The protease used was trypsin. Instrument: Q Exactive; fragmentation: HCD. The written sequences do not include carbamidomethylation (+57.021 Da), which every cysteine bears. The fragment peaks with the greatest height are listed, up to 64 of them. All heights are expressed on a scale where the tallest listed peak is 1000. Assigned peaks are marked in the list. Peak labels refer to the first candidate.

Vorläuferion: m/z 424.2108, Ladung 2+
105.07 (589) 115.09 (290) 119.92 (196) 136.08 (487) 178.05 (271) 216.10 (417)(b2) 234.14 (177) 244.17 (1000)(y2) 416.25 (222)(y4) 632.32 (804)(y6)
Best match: SQSETAPK
Match probability: 90%
Mods: none; Molecular formula: C34H58N10O15; Share of listed intensity explained: 55%; Order not shown by the fragments: S1-Q2, S3-E4, T5-A6, P7-K8